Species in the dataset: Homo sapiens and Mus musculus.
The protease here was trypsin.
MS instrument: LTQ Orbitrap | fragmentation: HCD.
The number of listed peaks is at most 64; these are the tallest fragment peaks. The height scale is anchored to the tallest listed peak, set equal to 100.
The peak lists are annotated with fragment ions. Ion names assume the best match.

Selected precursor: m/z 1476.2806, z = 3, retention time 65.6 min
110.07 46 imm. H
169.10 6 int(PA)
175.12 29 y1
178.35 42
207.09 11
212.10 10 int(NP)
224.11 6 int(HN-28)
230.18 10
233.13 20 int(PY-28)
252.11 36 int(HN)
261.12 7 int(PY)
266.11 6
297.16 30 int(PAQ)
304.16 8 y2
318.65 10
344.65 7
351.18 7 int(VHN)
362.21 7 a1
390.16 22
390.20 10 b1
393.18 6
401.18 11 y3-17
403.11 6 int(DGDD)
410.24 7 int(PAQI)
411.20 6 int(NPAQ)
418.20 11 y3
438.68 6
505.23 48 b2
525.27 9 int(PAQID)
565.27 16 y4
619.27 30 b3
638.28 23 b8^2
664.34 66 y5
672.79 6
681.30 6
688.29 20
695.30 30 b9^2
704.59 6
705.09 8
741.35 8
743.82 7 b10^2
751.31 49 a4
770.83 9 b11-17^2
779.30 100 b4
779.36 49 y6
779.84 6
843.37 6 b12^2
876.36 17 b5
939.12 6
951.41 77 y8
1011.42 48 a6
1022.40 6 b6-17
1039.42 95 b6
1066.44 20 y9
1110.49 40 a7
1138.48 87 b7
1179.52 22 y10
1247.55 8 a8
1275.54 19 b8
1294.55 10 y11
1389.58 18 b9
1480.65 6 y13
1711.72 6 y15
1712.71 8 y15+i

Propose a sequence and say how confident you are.
(+229.16)-C(+57.02)DNC(+57.02)PYVHNPAQIDTDNNGEGDAC(+57.02)SVDIDGDDVFNER
Confidence: 0.99

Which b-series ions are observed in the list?
b1, b2, b3, b4, b5, b6, b7, b8, b9, b10 and b12.

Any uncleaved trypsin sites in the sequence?
None.

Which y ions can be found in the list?
y1, y2, y3, y4, y5, y6, y8, y9, y10, y11, y13 and y15.